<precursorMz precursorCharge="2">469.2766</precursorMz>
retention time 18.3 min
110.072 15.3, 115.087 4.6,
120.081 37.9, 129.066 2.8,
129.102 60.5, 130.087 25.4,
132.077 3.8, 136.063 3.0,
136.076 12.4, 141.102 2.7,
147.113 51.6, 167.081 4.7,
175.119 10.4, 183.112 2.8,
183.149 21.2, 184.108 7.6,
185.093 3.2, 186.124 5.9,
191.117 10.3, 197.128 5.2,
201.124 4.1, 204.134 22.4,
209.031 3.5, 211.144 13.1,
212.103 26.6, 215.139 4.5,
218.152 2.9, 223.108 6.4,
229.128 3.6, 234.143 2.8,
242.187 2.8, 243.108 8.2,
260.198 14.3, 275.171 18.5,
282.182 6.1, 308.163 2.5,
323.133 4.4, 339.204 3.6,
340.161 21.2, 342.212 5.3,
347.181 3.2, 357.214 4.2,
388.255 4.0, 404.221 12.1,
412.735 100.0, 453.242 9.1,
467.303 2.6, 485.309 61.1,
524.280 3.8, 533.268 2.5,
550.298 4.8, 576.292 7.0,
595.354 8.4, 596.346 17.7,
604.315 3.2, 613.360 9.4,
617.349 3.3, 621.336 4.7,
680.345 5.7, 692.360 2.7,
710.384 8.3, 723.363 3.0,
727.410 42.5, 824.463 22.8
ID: LPNQPLAGK (high, 99%)
Modifications: none
Molecular formula: C42H72N12O12
Error: -0.7 ppm
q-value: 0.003
Measured neutral mass: 936.539 Da
Peak identities:
internal AG 129.066
y1-H2O 129.102
y1-NH3 130.087
y1 147.113
a2 183.149
internal PN-CO 184.108
y2-H2O 186.124
y2 204.134
b2 211.144
internal PN 212.103
internal NQ 243.108
y3 275.171
internal PLA 282.182
b3-NH3 308.163
internal QPL 339.204
internal PNQ 340.161
y4 388.255
y8-NH3++ 404.221
y8++ 412.735
b4 453.242
y5 485.309
b5-NH3 533.268
b5 550.298
y6-NH3 596.346
internal PNQPLA 621.336
y7-NH3 710.384
y7 727.410
y8 824.463

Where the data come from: The proteins were cleaved with trypsin. Fragmentation was carried out by HCD, with Q Exactive as the instrument.